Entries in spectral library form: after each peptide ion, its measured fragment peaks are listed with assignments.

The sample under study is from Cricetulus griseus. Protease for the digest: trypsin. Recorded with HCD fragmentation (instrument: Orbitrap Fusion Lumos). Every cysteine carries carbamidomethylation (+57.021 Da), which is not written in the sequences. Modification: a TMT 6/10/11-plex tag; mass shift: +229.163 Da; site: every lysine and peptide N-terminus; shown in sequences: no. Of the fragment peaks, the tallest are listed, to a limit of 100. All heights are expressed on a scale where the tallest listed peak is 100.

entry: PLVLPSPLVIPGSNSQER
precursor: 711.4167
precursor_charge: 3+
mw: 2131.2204
peak_mz: [120.081,155.081,157.097,158.092,167.081,175.119,178.261,183.149,185.092,185.165,211.144,229.166,230.170,236.139,242.113,248.180,254.150,258.108,264.133,280.165,282.145,282.217,287.135,298.176,310.212,315.259,326.733,356.157,367.233,375.259,376.276,395.229,409.770,412.311,418.775,425.176,430.285,432.219,437.703,440.306,443.188,452.297,458.296,460.216,479.945,494.297,500.841,511.380,519.252,524.345,529.239,538.394,539.375,571.248,616.269,624.463,633.295,640.424,652.459,700.290,717.313,720.328,749.511,759.338,760.322,777.348,808.549,814.370,818.534,818.593,835.541,836.544,836.606,840.352,856.391,857.376,874.401,960.615,970.462,987.485,1018.687,1046.682,1086.553,1145.752,1199.635,1268.727,1990.070,1991.486]
ab: [1.2,3.1,2.0,1.4,10.0,9.1,31.5,9.0,3.4,1.2,10.7,1.2,10.8,1.2,2.0,2.4,1.0,1.1,1.5,3.1,1.1,1.2,1.0,1.6,4.5,1.8,3.4,2.8,2.0,1.6,3.1,4.0,8.8,3.4,2.8,1.1,1.5,1.4,12.7,14.5,2.3,1.9,5.8,1.1,1.1,1.9,1.0,4.1,3.1,1.3,1.0,1.7,44.8,1.6,1.6,2.7,3.6,1.9,78.5,2.4,1.3,5.0,2.1,1.7,1.0,20.8,2.5,3.2,39.1,1.6,1.2,36.6,1.3,1.1,4.3,8.6,100.0,1.1,1.5,12.6,4.7,16.8,6.3,5.9,1.3,1.1,1.0,2.7]
ann: [null,"PG internal","PS-CO internal","y1-NH3","PS-H2O internal","y1",null,"LP-CO internal","PS internal",null,"LP internal",null,"cleaved tag",null,"PGS internal",null,null,"QE internal","PSP-H2O internal","LPS-H2O internal","PSP internal",null,"y2-NH3","LPS internal","VLP internal",null,null,"PGSN internal","VIPG internal",null,null,"LPSP internal",null,"a2",null,null,null,"y3","y8²⁺","b2","PGSNS internal",null,null,null,null,"PSPLV internal",null,"a3","y4",null,null,null,"b3","PGSNSQ internal","y5-NH3","a4","y5",null,"b4",null,null,"y6","b5","y7-H2O","y7-NH3","y7","a6",null,"b6-H2O",null,null,"b6",null,null,"y8-H2O","y8-NH3","y8",null,"y9-NH3","y9","a8","b8","y10","b9","y11",null,null,null]
How sure: 99%

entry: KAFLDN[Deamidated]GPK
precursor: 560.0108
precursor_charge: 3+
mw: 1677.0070
peak_mz: [120.081,155.126,173.150,175.119,175.156,178.259,178.265,186.153,188.160,230.170,237.168,247.197,248.181,280.221,294.218,301.187,313.244,315.203,315.260,315.739,319.210,329.737,330.271,343.255,372.225,374.226,376.232,376.276,389.274,403.271,429.303,431.303,433.310,445.815,459.812,468.326,468.820,473.329,475.344,478.308,481.334,512.340,517.327,525.839,526.332,528.334,530.351,533.995,538.847,554.007,554.340,574.840,587.429,589.354,589.388,599.372,603.350,613.388,621.414,628.350,634.908,645.377,651.416,658.466,724.930,725.433,751.945,752.443,760.403,760.450,760.950,761.952,762.453,764.499,777.539,805.534,873.489,875.519,876.520,877.520,879.526,894.534,896.541,897.538,918.618,919.509,962.615,963.614,964.617,990.546,991.548,994.554,1020.555,1033.644,1091.593,1148.671,1205.693,1361.760,1365.764,1369.777]
ab: [2.7,2.2,4.2,3.1,2.2,5.7,2.0,2.4,3.3,57.2,5.0,2.2,21.9,9.7,9.8,2.3,2.0,1.8,1.6,11.5,3.4,15.1,1.6,2.4,1.8,2.4,3.9,35.3,25.5,26.7,3.3,2.0,2.9,8.6,7.8,2.3,1.7,18.8,2.2,3.9,2.9,4.4,41.7,2.0,22.8,1.6,100.0,2.0,5.8,1.7,2.2,60.5,5.6,1.6,2.1,3.7,4.1,2.0,1.6,2.2,1.6,20.3,2.5,3.9,1.9,2.0,2.5,3.1,8.0,5.6,11.5,14.0,16.9,2.5,2.4,4.1,4.4,3.7,4.9,5.0,7.6,1.7,1.7,3.3,1.7,1.6,1.8,1.8,2.2,5.8,9.9,14.4,2.6,8.3,3.2,6.7,1.8,1.8,2.0,3.9]
ann: ["Imm-F",null,null,null,null,null,null,null,null,"cleaved tag","y2²⁺",null,null,null,"b1²⁺",null,null,null,null,null,null,"b2²⁺",null,null,null,null,null,"y1",null,"b3²⁺",null,null,null,null,"b4²⁺",null,null,"y2",null,null,null,"y3-H2O","b5²⁺",null,null,null,"y3",null,null,"parent-H2O³⁺","parent-H2O³⁺ isotope","b6²⁺","b1",null,null,null,"b7²⁺",null,null,"y4-NH3",null,"y4",null,"b2",null,null,null,null,"y5",null,null,null,null,null,"a3","b3","y6",null,null,null,null,null,null,null,"b4",null,null,null,null,null,null,null,"y7","b5","y8","b6","b7",null,null,null]
How sure: 99%

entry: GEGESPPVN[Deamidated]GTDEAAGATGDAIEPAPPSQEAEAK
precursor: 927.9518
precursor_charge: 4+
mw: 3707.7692
peak_mz: [141.102,157.134,169.097,173.056,178.258,178.264,185.092,195.113,199.071,216.098,217.082,230.170,243.134,244.093,245.077,248.181,256.093,274.103,282.145,283.139,287.191,294.181,316.114,327.130,345.141,371.120,376.276,382.208,384.152,384.689,389.131,392.194,393.696,409.208,410.205,416.235,442.194,447.313,455.188,473.199,473.256,511.252,518.174,526.225,539.246,544.793,571.200,574.304,576.356,584.312,584.812,592.818,593.320,602.299,610.284,647.393,661.336,664.295,671.320,682.304,689.330,724.383,739.326,741.333,756.373,768.373,776.436,786.379,803.497,810.364,811.349,841.498,882.384,887.471,900.536,904.496,953.424,954.510,964.497,973.514,982.505,991.525,1028.503,1088.579,1097.532,1154.551,1167.622,1185.632,1353.723,1354.587,1370.630,1465.761,1482.773,1483.774,1499.676,1570.705,1641.745,1642.751,1770.805,1991.664]
ab: [3.5,2.6,3.3,2.3,9.2,11.5,3.4,3.7,2.2,2.6,2.5,13.8,2.7,5.5,3.7,4.7,4.4,8.7,6.4,2.3,2.1,3.8,4.0,3.2,7.3,3.1,19.2,2.1,5.1,3.1,4.9,2.4,2.3,9.1,5.8,5.4,3.6,22.2,5.1,3.3,5.5,4.4,3.2,2.6,7.1,7.0,3.2,6.2,17.6,3.5,5.1,3.6,100.0,29.7,4.8,29.7,18.2,3.9,21.8,4.9,71.6,6.4,5.3,3.6,2.7,4.2,15.4,3.8,5.7,2.3,4.7,2.8,3.3,2.4,5.3,5.8,2.7,11.9,2.2,2.5,43.8,9.6,2.2,20.8,14.1,5.8,2.4,36.6,14.3,2.7,3.2,2.7,2.2,2.2,4.6,3.6,3.3,3.8,2.7,2.1]
ann: ["PA-CO internal",null,"PA internal","N[Deamidated]G internal",null,null,"SP internal","PP internal","ES-H2O internal","SQ internal","ES internal","cleaved tag","IE internal","GDA internal","DE internal",null,"GES-H2O internal","GES internal","SPP internal",null,"b1","PPV internal","EGE internal","SQE-H2O internal","SQE internal",null,"y1",null,null,null,"N[Deamidated]GTD internal",null,null,"PPVN[Deamidated] internal","PPSQ internal","b2","PSQE internal","y2",null,null,"b3",null,null,null,"PPSQE internal","y8²⁺",null,"a4","y3","y9-H2O²⁺","y9-NH3²⁺",null,"y9²⁺","b4","PPSQEA internal","y4","a5",null,"b5-H2O",null,"b5",null,null,null,null,"b6-H2O","y5","b6",null,null,null,null,null,"y6-NH3",null,"y6",null,"a8","b8-H2O","y7-H2O","b8","y7",null,"y8","b9","b10","y9-H2O","y9","y11",null,"b12",null,"y12","y12 isotope","b13","b14","b15","b15 isotope",null,null]
How sure: 99%

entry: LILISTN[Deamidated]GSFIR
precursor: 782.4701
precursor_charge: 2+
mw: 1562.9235
peak_mz: [120.081,120.810,122.224,122.417,141.329,156.113,158.092,161.815,165.283,173.150,175.119,175.156,178.256,178.262,186.153,188.160,199.181,224.757,227.175,230.170,231.260,233.165,235.107,242.716,248.181,271.176,274.118,288.203,292.129,305.000,315.259,341.931,342.271,343.255,347.006,376.276,418.245,428.343,456.338,473.328,490.292,491.803,502.227,541.428,559.215,561.314,562.298,569.422,577.226,579.325,603.275,605.303,648.346,654.510,676.340,677.324,682.506,688.422,694.351,745.449,751.525,769.538,773.463,795.399,852.575,866.462,870.586,882.430,888.595,915.520,933.526,957.184,985.611,995.514,1042.634,1090.593,1108.599,1129.664,1221.681,1334.766,1391.799,1405.805,1406.805,1409.811]
ab: [9.8,1.4,1.3,1.3,1.5,2.2,2.7,1.5,1.5,2.0,21.5,3.0,3.5,64.4,2.9,3.6,3.4,1.7,5.8,56.3,1.8,3.4,3.4,2.0,6.7,7.7,5.1,5.0,2.6,2.1,29.8,2.0,2.9,56.1,1.9,7.2,3.6,7.0,45.5,14.1,2.1,2.4,2.2,3.9,2.2,3.8,3.1,43.2,2.7,100.0,2.1,3.2,9.3,2.5,5.3,5.8,21.3,5.4,20.3,2.8,3.1,8.9,2.5,3.1,3.0,2.4,3.1,15.9,2.9,2.9,4.1,2.2,9.6,16.2,2.5,2.8,20.1,7.9,15.1,6.7,4.1,9.7,12.8,14.8]
ann: ["Imm-F",null,null,null,null,null,"y1-NH3",null,null,null,"y1",null,null,null,null,null,"IL-CO internal",null,"IL internal","cleaved tag",null,null,"SF internal",null,null,"y2-NH3","GSF-H2O internal","y2","GSF internal",null,"a1",null,null,"b1",null,null,"y3-NH3","a2","b2",null,null,null,null,"a3",null,"y5-H2O","y5-NH3","b3",null,"y5",null,null,null,"a4","y6-H2O","y6-NH3","b4",null,"y6",null,"b5-H2O","b5","parent-H2O²⁺","y7","b6-H2O",null,"b6","y8",null,null,null,null,"b7","y9","b8","y10-H2O","y10","b9","y11",null,null,null,null,null]
How sure: 99%